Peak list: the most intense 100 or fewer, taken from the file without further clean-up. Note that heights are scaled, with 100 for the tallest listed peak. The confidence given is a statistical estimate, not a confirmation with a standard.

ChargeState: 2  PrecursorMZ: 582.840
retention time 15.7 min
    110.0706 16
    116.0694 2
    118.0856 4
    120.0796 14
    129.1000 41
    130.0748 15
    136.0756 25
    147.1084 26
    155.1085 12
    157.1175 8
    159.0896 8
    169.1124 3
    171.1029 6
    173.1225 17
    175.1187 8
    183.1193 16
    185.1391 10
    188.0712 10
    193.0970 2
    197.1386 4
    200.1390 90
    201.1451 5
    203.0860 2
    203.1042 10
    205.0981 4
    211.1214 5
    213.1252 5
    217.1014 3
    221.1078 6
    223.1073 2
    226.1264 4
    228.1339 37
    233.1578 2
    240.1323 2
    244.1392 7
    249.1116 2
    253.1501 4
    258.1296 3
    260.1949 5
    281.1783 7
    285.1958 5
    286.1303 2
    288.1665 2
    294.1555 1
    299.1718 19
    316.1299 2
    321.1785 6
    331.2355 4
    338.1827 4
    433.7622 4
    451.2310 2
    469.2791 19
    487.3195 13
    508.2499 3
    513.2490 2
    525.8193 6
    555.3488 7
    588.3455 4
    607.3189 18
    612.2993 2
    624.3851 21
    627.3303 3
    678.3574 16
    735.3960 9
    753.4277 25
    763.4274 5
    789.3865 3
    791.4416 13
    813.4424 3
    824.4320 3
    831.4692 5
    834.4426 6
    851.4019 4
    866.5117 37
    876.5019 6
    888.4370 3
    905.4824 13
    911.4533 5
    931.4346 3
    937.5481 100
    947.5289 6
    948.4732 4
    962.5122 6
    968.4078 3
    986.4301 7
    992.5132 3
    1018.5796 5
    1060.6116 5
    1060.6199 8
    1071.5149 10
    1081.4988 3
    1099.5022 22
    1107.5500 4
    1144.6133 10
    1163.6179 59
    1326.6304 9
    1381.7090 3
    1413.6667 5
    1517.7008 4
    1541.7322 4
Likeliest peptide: NIALEHGVALK
ID confidence: 99%
Mods: none | Theoretical neutral mass: 1163.6663 Da | Cleavages seen: 9 of 10 | Residues the ladder does not order: G7-V8
Peaks accounted for: 110.0706 -> Imm-H, 200.1390 -> a2, 228.1339 -> b2, 260.1949 -> y2, 294.1555 -> internal HGV, 299.1718 -> b3, 331.2355 -> y3, 433.7622 -> y8++, 451.2310 -> internal ALEH, 469.2791 -> y9++, 487.3195 -> y5, 525.8193 -> y10++, 624.3851 -> y6, 678.3574 -> b6, 753.4277 -> y7, 834.4426 -> b8, 866.5117 -> y8, 905.4824 -> b9, 937.5481 -> y9, 1018.5796 -> b10

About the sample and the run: Protease used: trypsin.